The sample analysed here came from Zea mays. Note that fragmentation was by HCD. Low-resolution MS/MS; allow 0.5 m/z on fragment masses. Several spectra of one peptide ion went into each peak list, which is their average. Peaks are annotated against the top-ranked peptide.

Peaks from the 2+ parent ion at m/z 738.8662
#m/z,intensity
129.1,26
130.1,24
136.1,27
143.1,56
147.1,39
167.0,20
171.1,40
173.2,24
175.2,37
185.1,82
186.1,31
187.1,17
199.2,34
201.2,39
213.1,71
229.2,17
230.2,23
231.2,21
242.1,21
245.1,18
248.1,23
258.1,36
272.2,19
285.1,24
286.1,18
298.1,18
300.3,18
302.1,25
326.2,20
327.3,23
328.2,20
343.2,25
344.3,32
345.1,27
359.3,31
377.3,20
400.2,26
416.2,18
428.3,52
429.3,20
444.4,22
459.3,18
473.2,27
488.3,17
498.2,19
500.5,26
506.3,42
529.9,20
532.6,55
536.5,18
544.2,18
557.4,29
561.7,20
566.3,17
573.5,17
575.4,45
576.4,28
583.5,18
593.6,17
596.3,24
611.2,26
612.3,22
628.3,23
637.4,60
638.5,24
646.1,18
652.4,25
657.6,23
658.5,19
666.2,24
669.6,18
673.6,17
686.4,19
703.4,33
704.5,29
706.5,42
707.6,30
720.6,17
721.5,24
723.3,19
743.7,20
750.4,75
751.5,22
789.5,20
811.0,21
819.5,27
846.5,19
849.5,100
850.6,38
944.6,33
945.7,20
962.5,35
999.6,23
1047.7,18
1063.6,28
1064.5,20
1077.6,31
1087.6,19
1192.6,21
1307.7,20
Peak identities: 147.1 [y1 +K]; 248.1 [y2 +T]; 377.3 [y3 +E]; 506.3 [y4 +E]; 637.4 [y5 +M]; 750.4 [y6 +I]; 849.5 [y7 +V]; 962.5 [y8 +I]; 1077.6 [y9 +D]; 1192.6 [y10 +D]; 171.1 [b2 +VA]; 285.1 [b3 +N]; 400.2 [b4 +D]; 628.3 [b6 +DI]; 129.1 [y1-H2O]; 230.2 [y2-H2O]; 359.3 [y3-H2O]; 498.2 [b5-NH3]; 143.1 [a2]; 638.5 [y5 isotope]; 751.5 [y6 isotope]; 850.6 [y7 isotope]
Matches:
1. VANDDIVIMEETK: confident
Modifications: none
Calculated monoisotopic mass: 1475.7178 Da
Cleavages seen: 11 of 12